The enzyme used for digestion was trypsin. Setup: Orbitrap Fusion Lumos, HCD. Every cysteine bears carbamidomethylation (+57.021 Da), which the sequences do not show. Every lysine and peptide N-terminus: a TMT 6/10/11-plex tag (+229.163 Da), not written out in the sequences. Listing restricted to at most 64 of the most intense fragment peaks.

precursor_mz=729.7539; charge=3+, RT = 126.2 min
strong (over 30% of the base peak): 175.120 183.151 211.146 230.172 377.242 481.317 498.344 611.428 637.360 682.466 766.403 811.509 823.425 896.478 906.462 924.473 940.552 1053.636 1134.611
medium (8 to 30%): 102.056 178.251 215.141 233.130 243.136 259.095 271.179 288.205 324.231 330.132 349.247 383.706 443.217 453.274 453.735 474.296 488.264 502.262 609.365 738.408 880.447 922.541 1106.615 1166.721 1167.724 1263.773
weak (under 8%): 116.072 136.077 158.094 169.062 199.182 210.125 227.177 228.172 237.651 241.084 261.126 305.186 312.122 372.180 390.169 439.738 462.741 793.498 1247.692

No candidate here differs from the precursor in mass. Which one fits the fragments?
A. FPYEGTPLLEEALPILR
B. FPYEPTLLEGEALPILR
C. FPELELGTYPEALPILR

Choose A, FPYEGTPLLEEALPILR.

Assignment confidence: 0.99
Assigned peaks:
m/z 102.06: Imm-E
m/z 136.08: Imm-Y
m/z 158.09: y1-NH3
m/z 175.12: y1
m/z 183.15: int. PL-CO
m/z 199.18: int. LL-CO
m/z 211.15: int. PL
m/z 215.14: int. LE-CO
m/z 227.18: int. LL
m/z 230.17: intact tag
m/z 233.13: int. PY-CO
m/z 241.08: int. EE-H2O
m/z 243.14: int. LE
m/z 259.10: int. EE
m/z 261.13: int. PY
m/z 271.18: y2-NH3
m/z 288.21: y2
m/z 312.12: int. EEA-H2O
m/z 324.23: int. PLL
m/z 330.13: int. EEA
m/z 349.25: a1
m/z 372.18: int. LEE
m/z 377.24: b1
m/z 390.17: int. PYE
m/z 443.22: int. LEEA
m/z 453.27: int. PLLE
m/z 474.30: b2
m/z 481.32: y4-NH3
m/z 498.34: y4
m/z 609.37: a3
m/z 611.43: y5
m/z 637.36: b3
m/z 682.47: y6
m/z 738.41: a4
m/z 766.40: b4
m/z 793.50: y7-H2O
m/z 811.51: y7
m/z 823.43: b5
m/z 896.48: a6
m/z 906.46: b6-H2O
m/z 922.54: y8-H2O
m/z 924.47: b6
m/z 940.55: y8
m/z 1053.64: y9
m/z 1106.62: a8
m/z 1134.61: b8
m/z 1166.72: y10
m/z 1167.72: y10 iso1
m/z 1247.69: b9
m/z 1263.77: y11